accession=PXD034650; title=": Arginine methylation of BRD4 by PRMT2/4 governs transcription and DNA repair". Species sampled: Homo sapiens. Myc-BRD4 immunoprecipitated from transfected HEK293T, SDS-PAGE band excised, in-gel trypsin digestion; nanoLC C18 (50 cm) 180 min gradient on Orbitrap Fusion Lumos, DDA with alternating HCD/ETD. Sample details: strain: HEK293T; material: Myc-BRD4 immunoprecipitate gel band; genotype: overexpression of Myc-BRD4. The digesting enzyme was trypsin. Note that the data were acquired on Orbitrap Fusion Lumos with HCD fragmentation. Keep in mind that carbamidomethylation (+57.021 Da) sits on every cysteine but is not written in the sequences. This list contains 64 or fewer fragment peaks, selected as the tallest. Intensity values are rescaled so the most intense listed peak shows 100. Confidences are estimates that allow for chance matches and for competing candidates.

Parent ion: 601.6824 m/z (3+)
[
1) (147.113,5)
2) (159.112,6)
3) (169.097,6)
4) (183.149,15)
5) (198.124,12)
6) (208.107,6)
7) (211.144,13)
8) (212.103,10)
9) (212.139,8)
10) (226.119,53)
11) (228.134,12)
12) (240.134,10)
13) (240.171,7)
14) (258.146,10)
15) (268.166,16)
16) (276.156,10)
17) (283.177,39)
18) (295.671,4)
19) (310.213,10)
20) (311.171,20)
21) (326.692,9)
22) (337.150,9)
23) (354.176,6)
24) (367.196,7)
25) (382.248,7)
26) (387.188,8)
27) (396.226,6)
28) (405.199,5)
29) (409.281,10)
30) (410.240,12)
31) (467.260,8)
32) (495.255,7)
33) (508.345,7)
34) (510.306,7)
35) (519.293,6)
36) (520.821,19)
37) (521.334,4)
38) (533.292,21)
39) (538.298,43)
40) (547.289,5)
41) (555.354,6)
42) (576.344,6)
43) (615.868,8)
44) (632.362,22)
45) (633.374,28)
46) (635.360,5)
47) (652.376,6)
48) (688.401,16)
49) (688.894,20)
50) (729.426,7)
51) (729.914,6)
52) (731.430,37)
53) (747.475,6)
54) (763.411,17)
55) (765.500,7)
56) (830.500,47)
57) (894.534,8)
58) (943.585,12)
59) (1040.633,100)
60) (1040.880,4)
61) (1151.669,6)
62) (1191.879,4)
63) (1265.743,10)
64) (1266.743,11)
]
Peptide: AAS(-h2o)VVQPQPLVVVKEEK
Estimated confidence: 70%
Could also be: something unlisted [30%]
Annotation:
[
1) (147.113,5) "y1+"
2) (159.112,6) "?"
3) (169.097,6) "int. S(-h2o)V"
4) (183.149,15) "int. PL-CO"
5) (198.124,12) "int. QP-CO"
6) (208.107,6) "?"
7) (211.144,13) "int. PL"
8) (212.103,10) "b3+"
9) (212.139,8) "?"
10) (226.119,53) "int. QP"
11) (228.134,12) "int. VQ"
12) (240.134,10) "int. AS(-h2o)V"
13) (240.171,7) "?"
14) (258.146,10) "y2-H2O+"
15) (268.166,16) "int. S(-h2o)VV"
16) (276.156,10) "y2+"
17) (283.177,39) "a4+"
18) (295.671,4) "?"
19) (310.213,10) "int. PLV"
20) (311.171,20) "b4+"
21) (326.692,9) "?"
22) (337.150,9) "?"
23) (354.176,6) "int. QPQ"
24) (367.196,7) "?"
25) (382.248,7) "a5+"
26) (387.188,8) "y3-H2O+"
27) (396.226,6) "int. S(-h2o)VVQ"
28) (405.199,5) "y3+"
29) (409.281,10) "int. PLVV"
30) (410.240,12) "b5+"
31) (467.260,8) "?"
32) (495.255,7) "?"
33) (508.345,7) "?"
34) (510.306,7) "a6+"
35) (519.293,6) "?"
36) (520.821,19) "y9++"
37) (521.334,4) "?"
38) (533.292,21) "y4+"
39) (538.298,43) "b6+"
40) (547.289,5) "?"
41) (555.354,6) "?"
42) (576.344,6) "y10-NH3++"
43) (615.868,8) "?"
44) (632.362,22) "y5+"
45) (633.374,28) "y11++"
46) (635.360,5) "?"
47) (652.376,6) "?"
48) (688.401,16) "y12-H2O++"
49) (688.894,20) "y12-NH3++"
50) (729.426,7) "?"
51) (729.914,6) "?"
52) (731.430,37) "y6+"
53) (747.475,6) "?"
54) (763.411,17) "b8+"
55) (765.500,7) "?"
56) (830.500,47) "y7+"
57) (894.534,8) "?"
58) (943.585,12) "y8+"
59) (1040.633,100) "y9+"
60) (1040.880,4) "?"
61) (1151.669,6) "y10-NH3+"
62) (1191.879,4) "?"
63) (1265.743,10) "y11+"
64) (1266.743,11) "y11+ isotope"
]